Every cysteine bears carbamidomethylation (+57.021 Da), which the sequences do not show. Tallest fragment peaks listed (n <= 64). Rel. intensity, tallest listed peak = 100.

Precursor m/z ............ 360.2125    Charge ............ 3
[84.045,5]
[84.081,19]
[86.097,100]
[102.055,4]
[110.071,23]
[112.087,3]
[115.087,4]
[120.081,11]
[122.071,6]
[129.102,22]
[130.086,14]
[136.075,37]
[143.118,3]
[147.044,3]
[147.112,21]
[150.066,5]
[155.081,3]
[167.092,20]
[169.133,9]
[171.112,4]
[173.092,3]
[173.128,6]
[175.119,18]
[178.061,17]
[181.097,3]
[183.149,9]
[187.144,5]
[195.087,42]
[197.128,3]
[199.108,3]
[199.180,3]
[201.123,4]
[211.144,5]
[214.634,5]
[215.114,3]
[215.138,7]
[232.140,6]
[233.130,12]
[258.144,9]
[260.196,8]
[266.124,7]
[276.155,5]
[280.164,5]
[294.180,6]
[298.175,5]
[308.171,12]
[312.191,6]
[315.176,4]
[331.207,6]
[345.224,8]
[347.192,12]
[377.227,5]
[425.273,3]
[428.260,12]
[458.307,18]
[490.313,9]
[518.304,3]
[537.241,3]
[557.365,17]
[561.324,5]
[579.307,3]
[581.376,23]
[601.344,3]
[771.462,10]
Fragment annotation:
y_1 +K	147.112
y_2 +E	276.155
y_3 +A	347.192
y_5 +TL	561.324
y_7 +PL	771.462
b_2 +LG	171.112
b_3 +H	308.171
b_5 +PL	518.304
y_1-H2O	129.102
y_1-NH3	130.086
y_2-H2O	258.144
y_7-H2O^2+	377.227
b_6-H2O	601.344
a_2	143.118
a_5	490.313
PLT-H2O internal	294.180
PLT internal	312.191
PLTL internal	425.273
imm. E-H2O	84.045
imm. K-NH3	84.081
imm. L/I	86.097
imm. E	102.055
imm. H	110.071
Candidates, best first:
1. LGHPLTLAEK | secure, 99%
Mods: none; Formula: C49H83N13O14; Intensity explained: 45%; Bonds covered: 6 of 9; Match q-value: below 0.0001; Source protein: Aconitate hydratase, mitochondrial (A0A3Q0KGR3); Organism: Schistosoma mansoni

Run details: Source organism: Schistosoma mansoni. Sample conditions: material: male head; time: adult, 45 days after mouse infection; sex: male. Digestion was done with trypsin.